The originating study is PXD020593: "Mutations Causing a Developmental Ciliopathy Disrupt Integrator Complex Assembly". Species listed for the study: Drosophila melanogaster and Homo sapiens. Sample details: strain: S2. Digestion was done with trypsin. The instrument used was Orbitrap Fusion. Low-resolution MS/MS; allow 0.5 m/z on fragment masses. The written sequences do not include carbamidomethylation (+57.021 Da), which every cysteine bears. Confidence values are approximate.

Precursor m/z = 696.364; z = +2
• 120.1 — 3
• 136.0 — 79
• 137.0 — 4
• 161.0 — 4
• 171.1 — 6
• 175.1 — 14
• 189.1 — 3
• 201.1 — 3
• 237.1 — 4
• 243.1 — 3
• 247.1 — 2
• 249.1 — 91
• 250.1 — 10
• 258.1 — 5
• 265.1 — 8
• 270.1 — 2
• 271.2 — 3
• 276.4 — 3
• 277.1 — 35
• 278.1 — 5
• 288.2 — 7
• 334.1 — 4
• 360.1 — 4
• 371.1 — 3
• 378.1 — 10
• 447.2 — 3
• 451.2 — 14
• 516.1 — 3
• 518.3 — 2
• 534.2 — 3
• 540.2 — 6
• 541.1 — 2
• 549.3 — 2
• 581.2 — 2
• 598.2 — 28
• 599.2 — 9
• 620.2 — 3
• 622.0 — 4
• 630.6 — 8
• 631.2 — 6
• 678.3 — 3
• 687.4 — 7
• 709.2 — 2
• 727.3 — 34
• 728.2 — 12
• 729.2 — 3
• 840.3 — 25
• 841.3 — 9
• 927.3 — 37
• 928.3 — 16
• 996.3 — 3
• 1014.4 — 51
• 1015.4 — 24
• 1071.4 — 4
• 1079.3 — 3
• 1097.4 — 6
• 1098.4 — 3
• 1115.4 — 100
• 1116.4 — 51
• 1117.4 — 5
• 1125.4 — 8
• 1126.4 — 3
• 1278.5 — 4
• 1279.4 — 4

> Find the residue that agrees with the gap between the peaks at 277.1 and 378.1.
Difference 101.0, in line with threonine (T) (residue mass 101.0).

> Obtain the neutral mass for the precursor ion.
From (m/z − 1.00728) × 2 we get 1390.713 Da.

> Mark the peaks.
120.1 is F immonium; 136.0 is Y immonium; 175.1 is y1+; 249.1 is a2+; 270.1 is y2-H2O+; 271.2 is y2-NH3+; 277.1 is b2+; 288.2 is y2+; 360.1 is b3-H2O+; 378.1 is b3+; 447.2 is b4-H2O+; 451.2 is y3+; 534.2 is b5-H2O+; 581.2 is y4-NH3+; 598.2 is y4+; 599.2 is y4+ 13C; 687.4 is p-H2O++; 709.2 is y5-H2O+; 727.3 is y5+; 728.2 is y5+ 13C; 840.3 is y6+; 841.3 is y6+ 13C; 927.3 is y7+; 928.3 is y7+ 13C; 996.3 is y8-H2O+; 1014.4 is y8+; 1015.4 is y8+ 13C; 1097.4 is y9-H2O+; 1115.4 is y9+; 1116.4 is y9+ 13C; 1278.5 is y10+; 1279.4 is y10+ 13C

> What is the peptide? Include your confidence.
LYTSSLEFYLR
Certainty: 0.99

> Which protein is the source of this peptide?
Integrator complex subunit 10 (IntS10, Q9VZM7, Drosophila melanogaster), residues 195 to 205.